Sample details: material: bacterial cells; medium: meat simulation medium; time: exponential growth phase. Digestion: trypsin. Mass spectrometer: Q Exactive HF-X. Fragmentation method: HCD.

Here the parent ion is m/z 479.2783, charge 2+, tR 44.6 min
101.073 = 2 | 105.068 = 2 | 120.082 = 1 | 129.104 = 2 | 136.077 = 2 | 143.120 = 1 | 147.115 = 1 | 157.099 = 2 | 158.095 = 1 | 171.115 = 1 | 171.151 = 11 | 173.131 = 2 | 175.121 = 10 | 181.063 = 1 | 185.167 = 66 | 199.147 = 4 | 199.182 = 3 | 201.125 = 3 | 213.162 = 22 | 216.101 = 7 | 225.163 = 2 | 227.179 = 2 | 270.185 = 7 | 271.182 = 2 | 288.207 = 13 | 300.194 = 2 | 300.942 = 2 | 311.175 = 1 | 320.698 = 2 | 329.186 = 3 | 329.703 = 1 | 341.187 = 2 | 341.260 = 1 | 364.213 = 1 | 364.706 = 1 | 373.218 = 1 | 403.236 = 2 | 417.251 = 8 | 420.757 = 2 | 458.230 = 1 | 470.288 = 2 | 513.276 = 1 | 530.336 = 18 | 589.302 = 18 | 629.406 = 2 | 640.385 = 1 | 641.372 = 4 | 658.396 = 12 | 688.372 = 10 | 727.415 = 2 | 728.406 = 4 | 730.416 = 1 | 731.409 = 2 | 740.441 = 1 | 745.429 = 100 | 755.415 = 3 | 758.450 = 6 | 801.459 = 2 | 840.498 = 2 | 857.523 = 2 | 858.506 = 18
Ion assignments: {"175.121": "y1+", "403.236": "y3+", "589.302": "y5+", "688.372": "y6+", "801.459": "y7+", "157.099": "b2+", "270.185": "b3+", "158.095": "y1-NH3+", "129.104": "a2+"}
Proposed peptide: VGLVGELDR, probable, 85%
PTMs: none; Share of listed intensity explained: 13%; Bonds covered: 5 of 8; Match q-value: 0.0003; Measured neutral mass: 956.542 Da; Residues the ladder does not order: V1-G2, G5-E6, L7-D8
Another precursor seems to contribute: VLSQLELR [z=2] - b2+ 213.162, y2+ 288.207, b3+ 300.194, y3+ 417.251, y4+ 530.336, y5+ 658.396, y6+ 745.429